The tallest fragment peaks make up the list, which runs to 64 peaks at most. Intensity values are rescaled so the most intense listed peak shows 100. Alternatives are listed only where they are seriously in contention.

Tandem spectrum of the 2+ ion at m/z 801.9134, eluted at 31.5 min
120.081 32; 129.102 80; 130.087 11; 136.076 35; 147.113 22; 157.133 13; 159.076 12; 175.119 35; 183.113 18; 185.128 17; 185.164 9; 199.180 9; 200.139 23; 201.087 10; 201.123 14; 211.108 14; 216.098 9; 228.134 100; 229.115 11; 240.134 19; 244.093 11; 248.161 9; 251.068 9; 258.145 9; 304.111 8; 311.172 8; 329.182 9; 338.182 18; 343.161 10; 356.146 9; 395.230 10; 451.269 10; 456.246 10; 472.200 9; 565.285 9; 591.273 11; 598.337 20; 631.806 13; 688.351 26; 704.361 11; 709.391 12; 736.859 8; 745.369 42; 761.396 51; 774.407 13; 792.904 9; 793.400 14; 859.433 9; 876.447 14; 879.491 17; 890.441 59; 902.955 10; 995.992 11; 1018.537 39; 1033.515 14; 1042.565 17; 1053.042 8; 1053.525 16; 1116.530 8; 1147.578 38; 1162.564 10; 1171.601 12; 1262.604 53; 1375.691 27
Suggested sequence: INLDEKEYFIYR
Certainty: 99%
PTMs: none; Elemental formula: C75H111N17O22; Calculated mass: 1601.8090 Da; Precursor mass error: +2.1 ppm; Explained intensity: 59%; Bonds covered: 11 of 11; Residues the ladder does not order: none
Assigned peaks: immonium F = 120.081; immonium Y = 136.076; y1 = 175.119; a2 = 200.139; b2-17 = 211.108; b2 = 228.134; int(EK-18) = 240.134; int(EK) = 258.145; y2 = 338.182; int(NLD) = 343.161; y3 = 451.269; b4 = 456.246; y8-18(2+) = 565.285; y4 = 598.337; y9(2+) = 631.806; y10(2+) = 688.351; y11-17(2+) = 736.859; y11(2+) = 745.369; y5 = 761.396; precursor-18(2+) = 792.904; precursor-17(2+) = 793.400; y6 = 890.441; y7 = 1018.537; y8 = 1147.578; y9 = 1262.604; y10 = 1375.691
Likely also present: ISQLESELNDLQSK, charge 2, m/z 802.41; its peaks: y1 = 147.113; b2 = 201.123; b3 = 329.182; y6 = 704.361; y9 = 1033.515; y10 = 1162.564

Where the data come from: Taxonomy: Pocillopora acuta. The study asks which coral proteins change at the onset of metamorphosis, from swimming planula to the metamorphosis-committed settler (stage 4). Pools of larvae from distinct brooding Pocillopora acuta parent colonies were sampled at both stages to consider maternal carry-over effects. The sample: material: whole larvae (pool of 10); time: stage 4 settler. For digestion, trypsin was used. The mass spectrometer used was Q Exactive HF, with HCD as the fragmentation method.